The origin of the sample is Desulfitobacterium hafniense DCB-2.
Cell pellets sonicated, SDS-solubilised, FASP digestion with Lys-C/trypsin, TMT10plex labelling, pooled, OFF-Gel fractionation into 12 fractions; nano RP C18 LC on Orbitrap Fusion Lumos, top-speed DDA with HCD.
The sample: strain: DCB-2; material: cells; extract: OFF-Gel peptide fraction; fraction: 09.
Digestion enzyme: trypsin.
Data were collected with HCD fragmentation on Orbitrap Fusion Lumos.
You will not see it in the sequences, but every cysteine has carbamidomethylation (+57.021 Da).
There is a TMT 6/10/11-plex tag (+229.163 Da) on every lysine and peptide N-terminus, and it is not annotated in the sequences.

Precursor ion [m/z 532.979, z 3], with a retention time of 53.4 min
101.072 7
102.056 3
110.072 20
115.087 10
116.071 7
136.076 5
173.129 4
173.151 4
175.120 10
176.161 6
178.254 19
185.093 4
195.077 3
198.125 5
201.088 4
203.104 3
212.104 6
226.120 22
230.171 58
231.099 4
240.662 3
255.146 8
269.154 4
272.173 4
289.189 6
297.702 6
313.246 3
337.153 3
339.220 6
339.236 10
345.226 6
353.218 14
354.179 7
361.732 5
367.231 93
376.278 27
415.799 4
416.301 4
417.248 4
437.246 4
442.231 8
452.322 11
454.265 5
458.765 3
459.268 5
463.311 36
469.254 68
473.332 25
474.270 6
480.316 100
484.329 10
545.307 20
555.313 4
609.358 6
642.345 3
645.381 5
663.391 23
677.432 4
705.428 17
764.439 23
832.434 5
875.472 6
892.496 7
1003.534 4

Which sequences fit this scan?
{"HIPQQTEASK": "99%"}

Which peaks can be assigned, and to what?
imm(Q) at 101.072, imm(E) at 102.056, imm(H) at 110.072, internal-PQ-CO at 198.125, internal-EA at 201.088, internal-TE-CO at 203.104, internal-PQ at 226.120, tag ion at 230.171, internal-TE at 231.099, b2++ at 240.662, b3++ at 289.189, a1+ at 339.236, b4++ at 353.218, internal-PQQ at 354.179, b1+ at 367.231, y1+ at 376.278, b5++ at 417.248, a2+ at 452.322, b6-H2O++ at 458.765, y2+ at 463.311, b2+ at 480.316, y4-H2O+ at 645.381, y4+ at 663.391, a4+ at 677.432, b4+ at 705.428, y5+ at 764.439, y6-NH3+ at 875.472, y6+ at 892.496, y7-NH3+ at 1003.534